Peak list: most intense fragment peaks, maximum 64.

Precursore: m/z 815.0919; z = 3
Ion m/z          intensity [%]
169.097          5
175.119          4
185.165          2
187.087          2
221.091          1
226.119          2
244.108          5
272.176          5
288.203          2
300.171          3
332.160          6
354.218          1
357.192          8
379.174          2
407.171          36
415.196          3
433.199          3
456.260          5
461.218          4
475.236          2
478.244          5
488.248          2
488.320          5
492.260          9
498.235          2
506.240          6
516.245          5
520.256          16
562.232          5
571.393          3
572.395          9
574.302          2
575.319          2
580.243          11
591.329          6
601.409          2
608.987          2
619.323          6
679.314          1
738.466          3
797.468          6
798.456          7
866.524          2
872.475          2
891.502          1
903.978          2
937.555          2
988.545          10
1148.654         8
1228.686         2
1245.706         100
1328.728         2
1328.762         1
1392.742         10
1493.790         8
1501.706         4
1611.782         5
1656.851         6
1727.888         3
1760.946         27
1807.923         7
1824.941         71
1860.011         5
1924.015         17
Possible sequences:
- YGWIVPAYTM[+15.9949]PPNAQHITVLR (99%)
Theoretical neutral mass: 2442.2518 Da
Precursor mass error: +0.8 ppm
Matched intensity: 80%
Backbone bonds with an ion: 17 of 20
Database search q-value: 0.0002
Order taken from the database: Y1-G2, P12-N13, T18-V19
Fragment annotation: 169.097: int PA, 175.119: y(1), 221.091: b(2), 244.108: int GW, 272.176: int WI-CO, 288.203: y(2), 300.171: int WI, 332.160: int PAY, 357.192: int GWI, 379.174: a(3), 407.171: b(3), 456.260: int GWIV, 488.320: y(4), 492.260: a(4), 520.256: b(4), 580.243: int PAYTM[+15.9949], 591.329: a(5), 601.409: y(5), 619.323: b(5), 738.466: y(6), 866.524: y(7), 903.978: y(16)-H2O^2, 937.555: y(8), 1148.654: y(10), 1228.686: y(11)-NH3, 1245.706: y(11), 1392.742: y(12), 1493.790: y(13), 1656.851: y(14), 1727.888: y(15), 1760.946: y(16)-CH4SO, 1807.923: y(16)-NH3, 1824.941: y(16), 1860.011: y(17)-CH4SO, 1924.015: y(17)

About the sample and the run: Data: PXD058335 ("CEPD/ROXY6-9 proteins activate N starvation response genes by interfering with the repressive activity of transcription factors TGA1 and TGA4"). The sample was prepared from Arabidopsis thaliana. Sample details: strain: Col-0; material: root; treatment: biotin 150 µM, 1 h; extract: streptavidin pull-down of biotinylated proteins. Enzyme: trypsin. Data were collected on Q Exactive HF. The peak lists were processed by MaxQuant, which moves fragments of known charge to their 1+ m/z.